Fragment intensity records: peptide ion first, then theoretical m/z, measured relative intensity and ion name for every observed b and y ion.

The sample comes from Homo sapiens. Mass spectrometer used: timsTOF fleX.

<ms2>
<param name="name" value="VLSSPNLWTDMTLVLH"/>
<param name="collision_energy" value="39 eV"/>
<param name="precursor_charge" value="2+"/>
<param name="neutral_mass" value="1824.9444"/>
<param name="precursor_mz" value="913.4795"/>
<mz>368.23 598.32 711.40 897.48 929.48 1115.56 1439.74</mz>
<intensity>92 66 57 62 48 63 100</intensity>
<ann>"y3" "b6" "b7" "b8" "y8" "y9" "y12"</ann>
</ms2>

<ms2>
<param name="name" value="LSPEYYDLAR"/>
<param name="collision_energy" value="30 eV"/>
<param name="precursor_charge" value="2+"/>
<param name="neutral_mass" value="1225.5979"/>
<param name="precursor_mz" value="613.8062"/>
<mz>359.24 427.22 474.27 590.28 637.33 800.39 929.44 1026.49 1113.52</mz>
<intensity>57 23 40 37 72 54 49 100 39</intensity>
<ann>"y3" "b4" "y4" "b5" "y5" "y6" "y7" "y8" "y9"</ann>
</ms2>

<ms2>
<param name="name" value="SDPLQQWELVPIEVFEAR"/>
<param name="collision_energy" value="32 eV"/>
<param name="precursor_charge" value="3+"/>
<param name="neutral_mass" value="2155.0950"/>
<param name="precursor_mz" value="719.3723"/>
<mz>300.12 413.20 432.23 480.76 522.27 530.30 541.26 621.34 669.32 750.38 855.40 863.46 960.51 977.53 984.44 1059.58 1097.53 1172.67 1196.59 1301.71</mz>
<intensity>36 42 52 48 30 100 36 17 23 45 28 29 52 5 42 27 33 29 23 38</intensity>
<ann>"b3" "b4" "y7++" "y8++" "y4" "y9++" "b5" "y5" "b6" "y6" "b7" "y7" "y8" "y16++" "b8" "y9" "b9" "y10" "b10" "y11"</ann>
</ms2>

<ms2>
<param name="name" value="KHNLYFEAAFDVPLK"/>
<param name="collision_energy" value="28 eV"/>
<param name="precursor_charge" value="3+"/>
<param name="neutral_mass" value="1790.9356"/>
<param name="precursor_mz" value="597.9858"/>
<mz>357.25 359.71 380.20 395.23 402.21 456.32 466.73 493.29 502.25 537.77 571.34 611.31 656.35 668.82 706.88 718.35 718.41 789.45 803.42 823.42 860.49 932.46 989.53 1003.50 1074.54</mz>
<intensity>83 62 68 60 49 16 54 37 69 97 71 52 74 77 76 54 100 49 66 56 85 28 15 13 49</intensity>
<ann>"y3" "y6++" "b3" "y7++" "b6++" "y4" "b7++" "b4" "b8++" "b9++" "y5" "b10++" "b5" "b11++" "y12++" "b12++" "y6" "y7" "b6" "b14++" "y8" "b7" "y9" "b8" "b9"</ann>
</ms2>

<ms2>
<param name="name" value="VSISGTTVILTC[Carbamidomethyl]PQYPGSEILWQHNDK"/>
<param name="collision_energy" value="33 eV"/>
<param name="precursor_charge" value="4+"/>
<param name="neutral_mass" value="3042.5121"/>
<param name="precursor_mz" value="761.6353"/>
<mz>376.18 513.24 527.28 641.30 646.34 712.35 745.41 793.88 827.38 858.49 906.44 971.58 986.45 1036.98 1053.55 1072.62 1093.52 1150.06 1232.66 1250.12 1269.62 1326.64 1423.70 1457.77</mz>
<intensity>31 79 33 48 44 71 47 50 100 47 58 82 44 24 39 36 37 45 29 34 74 50 37 48</intensity>
<ann>"y3" "y4" "y8++" "y5" "b7" "y12++" "b8" "y13++" "y6" "b9" "y15++" "b10" "y16++" "y17++" "y8" "b11" "y18++" "y19++" "b12" "y21++" "y10" "y11" "y12" "b14"</ann>
</ms2>

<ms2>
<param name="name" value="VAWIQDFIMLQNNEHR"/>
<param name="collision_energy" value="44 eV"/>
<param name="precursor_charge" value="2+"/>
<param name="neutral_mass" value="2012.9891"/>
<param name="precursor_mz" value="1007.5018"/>
<mz>312.18 357.19 470.28 555.26 598.33 669.31 713.36 797.36 860.43 910.45 973.51 1041.49 1104.55 1154.57 1301.64 1345.70 1544.73 1573.78</mz>
<intensity>48 63 57 13 42 57 10 60 35 83 33 73 62 59 60 22 10 100</intensity>
<ann>"y2" "b3" "b4" "y4" "b5" "y5" "b6" "y6" "b7" "y7" "b8" "y8" "b9" "y9" "y10" "b11" "y12" "b13"</ann>
</ms2>

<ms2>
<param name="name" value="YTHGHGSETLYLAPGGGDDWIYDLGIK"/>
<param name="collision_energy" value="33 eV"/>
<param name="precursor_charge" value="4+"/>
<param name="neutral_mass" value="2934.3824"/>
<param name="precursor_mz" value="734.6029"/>
<mz>317.22 411.24 430.30 485.70 504.28 542.25 545.33 596.26 623.78 680.32 704.84 708.39 715.84 740.31 753.37 764.36 788.89 821.48 907.41 964.92 970.40 1007.56 1057.96 1083.49 1122.58 1237.61 1246.55 1338.60 1351.65 1359.63 1408.67 1430.67</mz>
<intensity>16 38 38 75 49 75 48 19 62 82 66 46 61 48 100 6 37 97 70 65 41 40 66 54 25 40 22 43 24 35 8 28</intensity>
<ann>"y3" "y7++" "y4" "b9++" "y8++" "b10++" "y5" "b5" "b11++" "b12++" "y13++" "y6" "b13++" "b7" "y14++" "b14++" "y15++" "y7" "b18++" "b19++" "b9" "y8" "b20++" "b10" "y9" "y10" "b11" "b25++" "y12" "b12" "y13" "b13"</ann>
</ms2>

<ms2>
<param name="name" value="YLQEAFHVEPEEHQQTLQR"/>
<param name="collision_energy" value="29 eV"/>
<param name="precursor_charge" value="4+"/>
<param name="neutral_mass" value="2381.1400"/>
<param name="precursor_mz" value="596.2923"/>
<mz>416.26 455.75 517.31 633.32 645.37 697.84 747.37 773.43 815.90 889.42 889.43 910.49 989.47 1053.50 1265.62 1493.73</mz>
<intensity>46 68 91 95 100 53 70 9 74 36 56 29 35 35 11 35</intensity>
<ann>"y3" "y7++" "y4" "y10++" "y5" "y11++" "y12++" "y6" "y13++" "b7" "y14++" "y7" "y16++" "y17++" "y10" "y12"</ann>
</ms2>